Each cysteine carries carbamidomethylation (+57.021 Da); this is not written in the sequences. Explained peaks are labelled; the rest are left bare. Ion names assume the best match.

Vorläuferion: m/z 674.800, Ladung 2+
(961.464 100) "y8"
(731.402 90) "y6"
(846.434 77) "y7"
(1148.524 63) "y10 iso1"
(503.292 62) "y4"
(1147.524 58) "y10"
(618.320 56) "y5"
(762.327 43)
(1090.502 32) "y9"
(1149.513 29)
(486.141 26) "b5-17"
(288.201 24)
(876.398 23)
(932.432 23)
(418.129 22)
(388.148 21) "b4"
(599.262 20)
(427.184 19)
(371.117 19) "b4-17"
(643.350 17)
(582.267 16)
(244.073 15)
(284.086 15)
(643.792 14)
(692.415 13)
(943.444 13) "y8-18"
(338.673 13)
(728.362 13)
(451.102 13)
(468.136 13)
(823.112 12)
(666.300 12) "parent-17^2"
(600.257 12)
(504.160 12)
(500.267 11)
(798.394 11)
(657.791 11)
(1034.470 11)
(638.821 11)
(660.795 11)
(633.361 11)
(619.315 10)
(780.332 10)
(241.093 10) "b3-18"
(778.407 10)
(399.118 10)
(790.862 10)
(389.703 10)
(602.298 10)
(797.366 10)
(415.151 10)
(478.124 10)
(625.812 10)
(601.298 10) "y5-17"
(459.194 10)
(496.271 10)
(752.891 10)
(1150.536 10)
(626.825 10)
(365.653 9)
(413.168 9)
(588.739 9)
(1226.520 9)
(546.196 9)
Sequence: NSGEDDLDSLQR (confidence 99%)
Matched intensity: 49%
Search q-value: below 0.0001
Source protein: Rho GTPase-activating protein 25 (Arhgap25, Q8BYW1)
Taxon: Mus musculus
Observed mass: 1347.585 Da
Residues the ladder does not order: N1-S2, S9-R12

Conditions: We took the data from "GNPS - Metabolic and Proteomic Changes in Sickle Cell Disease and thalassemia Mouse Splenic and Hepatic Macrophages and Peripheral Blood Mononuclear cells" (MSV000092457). Source organism: Mus musculus. Experimental condition: material: spleen macrophages; health: beta-thalassemia; genotype: Hbbth3/+ (heterozygous beta1/beta2 globin deletion). The protease here was trypsin. Analysis was carried out on timsTOF Pro 2.